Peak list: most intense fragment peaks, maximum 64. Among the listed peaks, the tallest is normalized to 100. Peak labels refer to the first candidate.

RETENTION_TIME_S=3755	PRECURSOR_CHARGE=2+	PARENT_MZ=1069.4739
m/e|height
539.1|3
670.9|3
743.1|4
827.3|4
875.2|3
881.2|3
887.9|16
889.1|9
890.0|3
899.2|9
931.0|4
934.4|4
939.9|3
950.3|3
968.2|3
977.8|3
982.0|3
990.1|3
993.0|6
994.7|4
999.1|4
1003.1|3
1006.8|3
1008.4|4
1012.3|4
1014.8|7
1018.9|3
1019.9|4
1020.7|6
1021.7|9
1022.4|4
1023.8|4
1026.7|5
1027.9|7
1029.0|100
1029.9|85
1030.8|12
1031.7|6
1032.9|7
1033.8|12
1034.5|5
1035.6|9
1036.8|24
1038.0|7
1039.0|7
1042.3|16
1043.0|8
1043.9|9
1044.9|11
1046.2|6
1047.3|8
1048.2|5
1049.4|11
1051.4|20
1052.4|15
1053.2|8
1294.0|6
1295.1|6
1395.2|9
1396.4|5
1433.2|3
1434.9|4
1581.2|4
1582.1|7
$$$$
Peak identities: 827.3: b(7)-NH3
Proposed peptides: {"DNLTLWTSDN[Deamidated]TDEAGDEIK": "30%"}
Observed mass: 2136.933 Da

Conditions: Peptides were generated by digestion with trypsin. Ions fragmented via CID. Expect fragment mass errors of up to 0.5 m/z.